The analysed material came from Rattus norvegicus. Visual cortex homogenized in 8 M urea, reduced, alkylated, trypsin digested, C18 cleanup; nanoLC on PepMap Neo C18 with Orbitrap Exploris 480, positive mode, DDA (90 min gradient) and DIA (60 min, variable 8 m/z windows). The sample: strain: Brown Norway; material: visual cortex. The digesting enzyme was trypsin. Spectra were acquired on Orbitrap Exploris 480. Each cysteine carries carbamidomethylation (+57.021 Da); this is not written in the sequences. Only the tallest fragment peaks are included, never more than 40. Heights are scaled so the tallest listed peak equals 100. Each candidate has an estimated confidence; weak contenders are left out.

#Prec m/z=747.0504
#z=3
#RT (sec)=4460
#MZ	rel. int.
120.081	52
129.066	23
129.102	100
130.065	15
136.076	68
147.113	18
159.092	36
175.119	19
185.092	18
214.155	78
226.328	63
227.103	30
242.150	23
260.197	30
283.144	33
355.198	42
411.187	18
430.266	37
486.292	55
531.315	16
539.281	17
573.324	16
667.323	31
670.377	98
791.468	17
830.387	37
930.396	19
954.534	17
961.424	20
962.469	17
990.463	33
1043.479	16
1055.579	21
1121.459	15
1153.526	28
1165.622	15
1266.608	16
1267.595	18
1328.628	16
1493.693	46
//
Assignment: QIIEDQSGHYIWVPSPEKL
Conf.: good, 90%
Modified residues: none; Chemical formula: C103H155N25O31; Backbone bonds with an ion: 5 of 18; Neutral mass: 2238.129 Da
Peak assignments: {"imm Y": 136.076, "imm W": 159.092, "a2": 214.155, "b2": 242.150, "y2": 260.197, "internal-PEK": 355.198, "internal-PSPE": 411.187, "y4": 486.292, "internal-PSPEK": 539.281, "y5": 573.324, "y6": 670.377, "b10-H2O": 1153.526, "b11-H2O": 1266.608, "b11-NH3": 1267.595}